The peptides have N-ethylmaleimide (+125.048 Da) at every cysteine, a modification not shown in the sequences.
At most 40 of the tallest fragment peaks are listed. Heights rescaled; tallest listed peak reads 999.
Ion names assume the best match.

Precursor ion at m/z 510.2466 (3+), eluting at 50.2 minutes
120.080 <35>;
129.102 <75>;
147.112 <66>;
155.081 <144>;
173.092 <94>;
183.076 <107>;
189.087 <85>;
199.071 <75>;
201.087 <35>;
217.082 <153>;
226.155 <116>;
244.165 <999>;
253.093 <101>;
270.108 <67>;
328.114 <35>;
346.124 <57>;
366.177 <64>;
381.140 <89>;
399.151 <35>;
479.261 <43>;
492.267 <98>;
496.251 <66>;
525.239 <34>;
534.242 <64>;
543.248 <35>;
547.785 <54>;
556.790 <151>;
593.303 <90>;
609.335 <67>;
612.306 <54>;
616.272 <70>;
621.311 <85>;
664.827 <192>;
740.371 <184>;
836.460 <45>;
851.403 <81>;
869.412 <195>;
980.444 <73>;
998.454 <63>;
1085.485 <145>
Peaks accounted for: {"y1": 147.112, "y2": 244.165, "y4": 496.251, "y5": 609.335, "y7": 836.460, "y8²⁺": 492.267, "y9²⁺": 556.790, "y10²⁺": 621.311, "y11²⁺": 664.827, "b2": 201.087, "y1-H2O": 129.102, "y2-H2O": 226.155, "y9-H2O²⁺": 547.785, "y10-H2O²⁺": 612.306, "b2-H2O": 183.076, "b3-H2O": 270.108, "b4-H2O": 399.151, "a2": 173.092, "internal SE-CO": 189.087, "internal SE-H2O": 199.071, "internal SE": 217.082, "internal HD": 253.093, "internal SEE-H2O": 328.114, "internal SEE": 346.124, "internal LHD": 366.177, "internal LLHD": 479.261, "imm(F)": 120.080}
Peptide call: EASEEFNLLHDPK
Chance of being right: 99%
Other contenders: none found
Mods: none
Matched intensity: 71%
Bonds covered: 9 of 12
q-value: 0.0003

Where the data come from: Organisms in this study: Yarrowia lipolytica and Rhodotorula toruloides. Recorded for this sample: strain: IFO0880; material: cells; method: label-free data-dependent acquisition, Orbitrap Fusion Lumos. The digestion used trypsin. Fragmentation by HCD.